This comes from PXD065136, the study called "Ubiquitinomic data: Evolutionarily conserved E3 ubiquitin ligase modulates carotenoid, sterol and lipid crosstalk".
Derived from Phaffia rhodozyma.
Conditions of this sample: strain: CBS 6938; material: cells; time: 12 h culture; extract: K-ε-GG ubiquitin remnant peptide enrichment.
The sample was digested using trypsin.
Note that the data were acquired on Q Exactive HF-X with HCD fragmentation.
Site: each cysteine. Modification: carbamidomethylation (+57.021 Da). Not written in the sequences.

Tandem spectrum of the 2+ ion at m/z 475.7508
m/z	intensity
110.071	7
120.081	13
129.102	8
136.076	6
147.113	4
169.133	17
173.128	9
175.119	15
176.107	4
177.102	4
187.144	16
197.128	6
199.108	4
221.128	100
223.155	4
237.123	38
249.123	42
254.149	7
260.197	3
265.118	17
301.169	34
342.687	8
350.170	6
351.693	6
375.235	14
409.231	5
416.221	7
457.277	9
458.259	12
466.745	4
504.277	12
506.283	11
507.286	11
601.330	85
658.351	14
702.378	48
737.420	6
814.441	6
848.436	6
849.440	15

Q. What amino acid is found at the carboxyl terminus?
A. Arginine [R].

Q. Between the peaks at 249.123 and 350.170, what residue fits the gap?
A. Between the peaks lies a gap of 101.047, matching threonine (T), for which the residue mass is 101.048.

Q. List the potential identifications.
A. TFTPESLR (99%)

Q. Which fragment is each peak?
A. 175.12 -> y1, 375.24 -> y3, 504.28 -> y4, 601.33 -> y5, 301.17 -> y5 2+, 702.38 -> y6, 351.69 -> y6 2+, 849.44 -> y7, 249.12 -> b2, 350.17 -> b3, 342.69 -> y6-H2O 2+, 416.22 -> y7-H2O 2+, 221.13 -> a2, 466.75 -> precursor-H2O 2+, 199.11 -> int. TP, 120.08 -> F immonium

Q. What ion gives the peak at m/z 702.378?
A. That peak, m/z 702.378, is y6: the last 6 residues (TPESLR), charge 1+.